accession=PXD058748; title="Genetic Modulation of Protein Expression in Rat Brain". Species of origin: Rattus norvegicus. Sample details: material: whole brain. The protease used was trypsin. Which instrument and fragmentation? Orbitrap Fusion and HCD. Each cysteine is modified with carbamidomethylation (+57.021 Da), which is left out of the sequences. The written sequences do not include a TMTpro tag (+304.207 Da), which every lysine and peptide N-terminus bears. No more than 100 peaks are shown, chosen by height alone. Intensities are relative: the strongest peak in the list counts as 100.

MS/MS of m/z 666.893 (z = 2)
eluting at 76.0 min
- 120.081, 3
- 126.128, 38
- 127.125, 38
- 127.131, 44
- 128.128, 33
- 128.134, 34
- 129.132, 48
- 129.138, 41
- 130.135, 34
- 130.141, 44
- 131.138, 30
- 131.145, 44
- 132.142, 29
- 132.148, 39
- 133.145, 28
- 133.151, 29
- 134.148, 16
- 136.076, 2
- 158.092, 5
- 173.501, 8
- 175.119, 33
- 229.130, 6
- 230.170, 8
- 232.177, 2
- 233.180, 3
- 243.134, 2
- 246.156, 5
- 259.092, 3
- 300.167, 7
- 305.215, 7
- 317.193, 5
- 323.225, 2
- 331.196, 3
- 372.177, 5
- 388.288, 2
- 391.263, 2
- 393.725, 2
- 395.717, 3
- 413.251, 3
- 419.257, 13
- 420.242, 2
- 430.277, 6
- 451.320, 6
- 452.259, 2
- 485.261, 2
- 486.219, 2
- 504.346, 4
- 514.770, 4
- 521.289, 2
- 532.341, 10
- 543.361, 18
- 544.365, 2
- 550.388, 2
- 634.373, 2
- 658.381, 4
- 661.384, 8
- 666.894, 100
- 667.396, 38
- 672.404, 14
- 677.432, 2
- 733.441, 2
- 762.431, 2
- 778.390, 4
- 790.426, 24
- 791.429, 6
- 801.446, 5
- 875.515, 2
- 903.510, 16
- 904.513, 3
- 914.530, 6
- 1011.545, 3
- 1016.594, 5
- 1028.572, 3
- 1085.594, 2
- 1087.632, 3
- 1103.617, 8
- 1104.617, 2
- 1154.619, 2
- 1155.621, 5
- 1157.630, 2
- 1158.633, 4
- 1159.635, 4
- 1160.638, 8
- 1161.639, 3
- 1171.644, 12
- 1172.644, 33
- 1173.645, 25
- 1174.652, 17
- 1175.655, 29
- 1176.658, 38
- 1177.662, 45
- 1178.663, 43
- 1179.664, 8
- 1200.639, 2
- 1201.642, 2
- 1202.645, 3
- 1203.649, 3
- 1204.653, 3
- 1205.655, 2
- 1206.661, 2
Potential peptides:
1. NIEEILAAR [firm, 99%]
Modified residues: only the fixed ones
Chemical formula: C52[13C]7H102N14[15N]2O18
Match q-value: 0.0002
Protein: DNL-type zinc finger (Dnlz, D3ZWJ1)
Protein positions: 200-208
Order taken from the database: none
Marked peaks: precursor^2+ at 666.894, reporter at 129.132, reporter at 130.141, reporter at 131.145, reporter at 127.131, reporter at 129.138, reporter at 132.148, precursor^2+ isotope at 667.396, reporter at 127.125, reporter at 126.128, reporter at 130.135, reporter at 128.134, y1 at 175.119, reporter at 128.128, reporter at 131.138, reporter at 133.151, reporter at 132.142, reporter at 133.145, b4 at 790.426, y5 at 543.361, b5 at 903.510, reporter at 134.148, y6 at 672.404, b1 at 419.257, b2 at 532.341, b3 at 661.384, y3-NH3 at 300.167, cleaved tag at 305.215, y4 at 430.277, y8 at 914.530, b4 isotope at 791.429, y2-NH3 at 229.130, y1-NH3 at 158.092, b6 at 1016.594, y7 at 801.446, y2 at 246.156, y3 at 317.193, int IEE at 372.177, precursor-NH3^2+ at 658.381, a2 at 504.346, b5 isotope at 904.513, y4-NH3 at 413.251, b7 at 1087.632, a5 at 875.515, y5 isotope at 544.365, int IEEI at 485.261, a4 at 762.431, a1 at 391.263